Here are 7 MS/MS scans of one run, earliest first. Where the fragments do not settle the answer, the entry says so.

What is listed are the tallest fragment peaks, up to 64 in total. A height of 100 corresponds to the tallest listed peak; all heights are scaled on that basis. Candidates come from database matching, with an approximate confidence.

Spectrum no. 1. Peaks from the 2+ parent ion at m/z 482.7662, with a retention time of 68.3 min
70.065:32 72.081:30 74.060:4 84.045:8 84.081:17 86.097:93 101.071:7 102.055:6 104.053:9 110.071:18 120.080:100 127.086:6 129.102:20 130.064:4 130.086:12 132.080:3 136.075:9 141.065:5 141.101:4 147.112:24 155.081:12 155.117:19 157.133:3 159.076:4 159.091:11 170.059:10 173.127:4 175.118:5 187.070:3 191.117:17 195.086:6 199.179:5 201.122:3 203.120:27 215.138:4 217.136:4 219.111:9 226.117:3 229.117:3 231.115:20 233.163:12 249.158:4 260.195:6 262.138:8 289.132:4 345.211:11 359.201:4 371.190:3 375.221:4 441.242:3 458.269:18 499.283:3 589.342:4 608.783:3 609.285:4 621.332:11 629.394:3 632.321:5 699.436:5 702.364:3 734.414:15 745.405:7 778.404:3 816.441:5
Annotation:
147.112 → y1 +K
262.138 → y2 +D
375.221 → y3 +L
632.321 → y5 +EQ
745.405 → y6 +I
816.441 → y7 +A
219.111 → b2 +FA
129.102 → y1-H2O
130.086 → y1-NH3
191.117 → a2
371.190 → int IEQ
84.045 → imm. E-H2O
84.081 → imm. K-NH3
86.097 → imm. L/I
101.071 → imm. Q
102.055 → imm. E
120.080 → imm. F
Peptide matches: {"FAIEQLDK selected as M+1": "good"}

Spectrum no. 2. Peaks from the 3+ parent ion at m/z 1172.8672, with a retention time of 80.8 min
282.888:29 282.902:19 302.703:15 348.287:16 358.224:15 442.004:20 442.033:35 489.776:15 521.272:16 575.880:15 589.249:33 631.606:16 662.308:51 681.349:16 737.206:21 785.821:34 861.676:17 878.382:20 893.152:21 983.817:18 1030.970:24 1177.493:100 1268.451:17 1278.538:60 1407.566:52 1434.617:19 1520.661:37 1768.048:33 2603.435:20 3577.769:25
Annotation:
662.308 → y6
878.382 → y8 +DT
1177.493 → y11 +PSD
589.249 → y11++
1278.538 → y12 +T
1407.566 → y13 +E
1520.661 → y14 +L
Peptide matches: {"TQPVAASSQADSAADGPGPSTVLETPSDDTPESSSR selected as M+1": "tentative"}

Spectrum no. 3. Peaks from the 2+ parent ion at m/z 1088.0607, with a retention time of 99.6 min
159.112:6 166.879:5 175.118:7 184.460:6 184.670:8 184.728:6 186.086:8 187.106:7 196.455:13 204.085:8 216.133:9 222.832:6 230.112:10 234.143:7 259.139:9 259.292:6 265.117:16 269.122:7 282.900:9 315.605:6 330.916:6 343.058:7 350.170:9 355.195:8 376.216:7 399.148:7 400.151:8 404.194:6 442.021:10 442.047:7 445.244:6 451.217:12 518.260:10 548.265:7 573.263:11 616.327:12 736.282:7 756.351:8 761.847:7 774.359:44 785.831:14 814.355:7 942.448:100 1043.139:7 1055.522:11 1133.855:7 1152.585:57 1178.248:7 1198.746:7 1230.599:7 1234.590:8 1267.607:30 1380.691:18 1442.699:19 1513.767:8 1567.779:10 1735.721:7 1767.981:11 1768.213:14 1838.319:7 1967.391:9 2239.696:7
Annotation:
234.143 → y2 +SK
376.216 → y4 +AA
548.265 → y6 +GD
774.359 → y8 +PE
942.448 → y10 +PA
1055.522 → y11 +I
1152.585 → y12 +P
1267.607 → y13 +D
1380.691 → y14 +I
187.106 → b2 +SV
350.170 → b3 +Y
451.217 → b4 +T
616.327 → b11++
216.133 → y2-H2O
756.351 → y8-H2O
159.112 → a2
230.112 → int AAS
265.117 → int YT
399.148 → int PEGD
Peptide matches: {"SVYTRSVIDPIPAPEGDAASK selected as M+2": "firm"}

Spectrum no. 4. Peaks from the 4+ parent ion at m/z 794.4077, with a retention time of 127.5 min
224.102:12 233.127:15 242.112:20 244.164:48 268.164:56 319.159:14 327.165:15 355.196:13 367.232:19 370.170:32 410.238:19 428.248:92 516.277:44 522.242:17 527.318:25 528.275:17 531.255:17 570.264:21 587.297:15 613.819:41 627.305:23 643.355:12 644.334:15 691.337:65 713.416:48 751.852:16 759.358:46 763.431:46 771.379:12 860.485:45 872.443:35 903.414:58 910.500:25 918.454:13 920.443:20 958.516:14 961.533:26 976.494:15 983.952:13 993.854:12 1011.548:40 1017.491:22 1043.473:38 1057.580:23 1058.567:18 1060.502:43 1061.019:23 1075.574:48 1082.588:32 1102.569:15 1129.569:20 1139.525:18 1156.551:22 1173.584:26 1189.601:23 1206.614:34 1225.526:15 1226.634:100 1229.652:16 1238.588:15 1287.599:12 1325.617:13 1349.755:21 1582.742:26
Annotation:
516.277 → y5
644.334 → y6 +Q
759.358 → y7 +D
872.443 → y8 +I
1129.569 → y11 +GSL
1226.634 → y12 +P
613.819 → y12++
1139.525 → b11
570.264 → b11++
1238.588 → b12 +V
1325.617 → b13 +S
1582.742 → b15 +WA
627.305 → y6-NH3
528.275 → y10-NH3++
1102.569 → y22-NH3++
224.102 → int PGS-H2O
242.112 → int PGS
268.164 → int PAV
355.196 → int PGSL
367.232 → int PAVV
370.170 → int QPSG
Peptide matches: {"ISNAHTIGC[Carbamidomethyl]NAVSWAPAVVPGSLIDQPSGQK": "good"}

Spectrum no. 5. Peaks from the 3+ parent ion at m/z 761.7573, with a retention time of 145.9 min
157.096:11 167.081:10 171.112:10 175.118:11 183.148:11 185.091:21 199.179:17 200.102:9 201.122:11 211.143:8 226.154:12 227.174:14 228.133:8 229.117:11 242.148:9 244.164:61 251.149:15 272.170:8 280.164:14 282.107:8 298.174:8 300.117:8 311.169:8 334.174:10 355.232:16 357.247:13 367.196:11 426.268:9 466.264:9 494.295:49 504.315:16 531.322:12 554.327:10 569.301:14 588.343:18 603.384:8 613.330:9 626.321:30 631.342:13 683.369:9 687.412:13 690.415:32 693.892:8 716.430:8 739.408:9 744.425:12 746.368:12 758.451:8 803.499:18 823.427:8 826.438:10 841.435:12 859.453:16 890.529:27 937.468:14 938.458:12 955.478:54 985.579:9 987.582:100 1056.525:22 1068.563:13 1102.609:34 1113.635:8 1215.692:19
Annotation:
175.118 → y1 +R
272.170 → y2 +P
569.301 → y5 +PEA
626.321 → y6 +G
739.408 → y7 +L
826.438 → y8 +S
955.478 → y9 +E
1056.525 → y10 +T
251.149 → b2 +LH
758.451 → b7
985.579 → b9 +LN
1113.635 → b10 +Q
937.468 → y9-H2O
938.458 → y9-NH3
280.164 → int LPS-H2O
298.174 → int LPS
Peptide matches: {"LHPLPSILNQITESLGPEAPR selected as M+1": "firm"}

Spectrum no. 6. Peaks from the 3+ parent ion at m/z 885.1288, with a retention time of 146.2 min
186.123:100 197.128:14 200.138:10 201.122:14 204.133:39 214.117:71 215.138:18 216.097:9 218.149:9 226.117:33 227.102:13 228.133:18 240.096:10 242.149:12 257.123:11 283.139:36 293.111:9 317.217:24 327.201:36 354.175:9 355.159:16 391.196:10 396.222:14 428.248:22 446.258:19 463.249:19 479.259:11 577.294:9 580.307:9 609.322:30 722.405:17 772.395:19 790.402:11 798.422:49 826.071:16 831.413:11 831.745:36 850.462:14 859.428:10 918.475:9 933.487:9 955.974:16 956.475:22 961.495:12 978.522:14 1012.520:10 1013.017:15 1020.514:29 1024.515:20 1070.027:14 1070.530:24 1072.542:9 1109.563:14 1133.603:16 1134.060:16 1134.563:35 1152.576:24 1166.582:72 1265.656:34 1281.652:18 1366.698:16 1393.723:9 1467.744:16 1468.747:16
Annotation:
204.133 → y2 +GK
317.217 → y3 +L
446.258 → y4 +E
609.322 → y5 +Y
722.405 → y6 +L
850.462 → y7 +Q
978.522 → y8 +Q
1109.563 → y9 +M
1166.582 → y10 +G
1265.656 → y11 +V
1366.698 → y12 +T
1467.744 → y13 +T
214.117 → b2 +NV
327.201 → b3 +L
428.248 → b4 +T
790.402 → b8
1072.542 → b11 +PGQ
961.495 → y8-NH3
772.395 → b8-H2O
186.123 → a2
197.128 → int LT-H2O
201.122 → int TV
215.138 → int LT
216.097 → int TGG
242.149 → int QL
257.123 → int QQ
283.139 → int PGQ
293.111 → int YE
396.222 → int PGQL
1468.747 → y13 isotope
Peptide matches: {"NVLTGGTFPGQLTTVGMQQLYELGK selected as M+1": "firm"}

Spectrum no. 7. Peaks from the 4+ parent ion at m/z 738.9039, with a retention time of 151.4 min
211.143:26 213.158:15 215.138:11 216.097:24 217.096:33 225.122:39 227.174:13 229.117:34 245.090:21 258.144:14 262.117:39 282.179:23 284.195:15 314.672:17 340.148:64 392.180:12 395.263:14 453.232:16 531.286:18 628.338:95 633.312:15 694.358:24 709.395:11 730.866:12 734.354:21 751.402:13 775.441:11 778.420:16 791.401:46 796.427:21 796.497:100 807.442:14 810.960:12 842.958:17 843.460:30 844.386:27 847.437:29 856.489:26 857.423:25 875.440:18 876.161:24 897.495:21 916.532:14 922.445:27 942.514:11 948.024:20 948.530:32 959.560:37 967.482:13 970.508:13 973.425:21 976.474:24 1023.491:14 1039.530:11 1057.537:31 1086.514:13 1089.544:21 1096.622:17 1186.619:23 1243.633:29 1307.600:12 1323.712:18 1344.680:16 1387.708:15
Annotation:
796.497 → y7
959.560 → y8 +Y
1096.622 → y9 +H
1387.708 → y12 +SGM[Oxidation]
694.358 → y12++
807.442 → y14++ +LI
842.958 → y15++ +A
948.024 → y17++ +PL
897.495 → y24+++
262.117 → b2 +FN
857.423 → b7
970.508 → b8 +I
1057.537 → b9 +S
1323.712 → y12-CH4SO
775.441 → y14-CH4SO++
810.960 → y15-CH4SO++
245.090 → b2-NH3
1039.530 → b9-H2O
942.514 → a8
258.144 → int ISG
282.179 → int PLA
395.263 → int PLAL
709.395 → int PIRDNI
843.460 → y15++ isotope
948.530 → y17++ isotope
Peptide matches: {"FNPIRDNISPLALISGM[Oxidation]HYPLAQLVR selected as M+1": "good"}

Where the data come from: This one is from Sparus aurata. Experimental condition: material: skin mucus; treatment: hypoxia. Proteins were proteolysed with trypsin. Instrument: Q Exactive.